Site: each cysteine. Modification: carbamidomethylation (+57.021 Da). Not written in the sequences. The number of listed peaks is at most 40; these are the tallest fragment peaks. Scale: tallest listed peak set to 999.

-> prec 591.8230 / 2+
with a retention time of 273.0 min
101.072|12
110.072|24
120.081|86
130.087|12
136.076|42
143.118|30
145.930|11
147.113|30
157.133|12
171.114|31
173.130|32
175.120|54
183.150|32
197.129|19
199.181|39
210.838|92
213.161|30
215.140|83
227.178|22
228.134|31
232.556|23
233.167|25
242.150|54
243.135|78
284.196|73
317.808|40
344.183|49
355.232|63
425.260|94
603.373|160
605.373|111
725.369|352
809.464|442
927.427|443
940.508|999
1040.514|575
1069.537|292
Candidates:
  LEMGFGLLFR: 98%
Elemental formula: C56H87N13O13S | Calculated mass: 1181.6267 Da | Error: +4.0 ppm | Matched intensity: 50% | Bond coverage: 5 of 9 | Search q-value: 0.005 | Protein: Signal peptidase (BN1205_031760, B9QND8) | Position in protein: 796-805 | Species: Toxoplasma gondii | Neutral mass: 1181.631 Da
What each peak is: 120.081 is imm(F); 143.118 is int. GL-28; 171.114 is int. GL; 175.120 is y1; 215.140 is a2; 243.135 is b2; 284.196 is int. GLL; 605.373 is y5; 809.464 is y7; 940.508 is y8; 1069.537 is y9

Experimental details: Species listed for the study: Homo sapiens and Toxoplasma gondii RH. Experimental condition: strain: RH AP2XII-1 mAID / AP2XI-2 mAID; material: infected human foreskin fibroblast cells; genotype: AP2XII-1 and AP2XI-2 conditional double knockdown (auxin-inducible degron); treatment: indole-3-acetic acid (AP2 depletion); time: 48 h; medium: DMEM with 10% fetal bovine serum. enzyme=trypsin. Instrument = Q Exactive HF.